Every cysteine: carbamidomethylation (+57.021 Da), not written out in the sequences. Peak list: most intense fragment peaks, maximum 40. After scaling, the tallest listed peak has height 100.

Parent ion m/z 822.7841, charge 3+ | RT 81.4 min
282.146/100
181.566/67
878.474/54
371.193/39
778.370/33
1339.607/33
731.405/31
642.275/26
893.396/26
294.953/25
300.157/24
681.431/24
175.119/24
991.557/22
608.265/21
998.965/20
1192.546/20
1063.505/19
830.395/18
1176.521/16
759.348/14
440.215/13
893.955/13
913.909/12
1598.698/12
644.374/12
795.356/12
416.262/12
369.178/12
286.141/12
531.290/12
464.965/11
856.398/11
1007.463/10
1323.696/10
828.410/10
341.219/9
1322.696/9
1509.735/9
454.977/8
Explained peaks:
175.119: y1 +R
416.262: y3 +QL
531.290: y4 +D
644.374: y5 +L
731.405: y6 +S
878.474: y7 +F
991.557: y8 +L
341.219: b3 +ILN
681.431: b5 +K(ac)K(ac)
Candidates, best first:
#1 ILNK(ac)K(ac)PPAEDDK(ac)LFSLDQLR (confidence 0.40)
#2 other (confidence 0.60)

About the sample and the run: The sample originates from Saccharomyces cerevisiae. Sample details: material: cells; medium: medium lacking leucine and uracil. Proteolytic enzyme: trypsin. MS/MS on Orbitrap Eclipse, fragmentation by HCD.